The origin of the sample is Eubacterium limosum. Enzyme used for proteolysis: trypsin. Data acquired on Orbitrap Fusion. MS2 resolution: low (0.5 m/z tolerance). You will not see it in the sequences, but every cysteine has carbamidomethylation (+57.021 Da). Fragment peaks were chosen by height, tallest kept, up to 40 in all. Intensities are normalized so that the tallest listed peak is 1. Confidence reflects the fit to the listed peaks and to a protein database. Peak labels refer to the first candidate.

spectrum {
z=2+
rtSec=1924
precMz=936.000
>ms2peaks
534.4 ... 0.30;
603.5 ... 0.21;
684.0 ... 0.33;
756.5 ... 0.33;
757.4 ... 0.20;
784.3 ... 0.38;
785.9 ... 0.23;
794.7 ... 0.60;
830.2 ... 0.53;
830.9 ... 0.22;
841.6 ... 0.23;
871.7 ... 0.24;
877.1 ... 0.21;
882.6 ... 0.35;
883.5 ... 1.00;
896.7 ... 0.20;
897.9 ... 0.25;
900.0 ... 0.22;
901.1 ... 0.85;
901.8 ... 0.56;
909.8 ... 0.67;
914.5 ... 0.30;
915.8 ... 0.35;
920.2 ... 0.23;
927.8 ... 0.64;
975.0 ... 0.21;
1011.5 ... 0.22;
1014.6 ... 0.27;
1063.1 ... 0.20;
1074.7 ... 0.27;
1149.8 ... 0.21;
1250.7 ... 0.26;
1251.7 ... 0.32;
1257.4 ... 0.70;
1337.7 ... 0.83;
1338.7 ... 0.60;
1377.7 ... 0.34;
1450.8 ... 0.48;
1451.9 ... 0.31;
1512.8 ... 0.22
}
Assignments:
b5	534.4
b6-H2O	603.5
y14^2+	794.7
y15^2+	830.2
b11	1149.8
y11	1250.7
y12	1337.7
y12 isotope	1338.7
b13	1377.7
y13	1450.8
y13 isotope	1451.9
Match: VLAHLSGDENLIDTFVK (90%)
Modifications: none
Formula: C84H135N21O27
Explained intensity: 31%
Bonds covered: 7 of 16
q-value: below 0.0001
Protein's organism: Eubacterium limosum
Precursor neutral mass: 1869.985 Da
Stretches of unproven order: V1-L2, G7-L11, I12-D13, T14-K17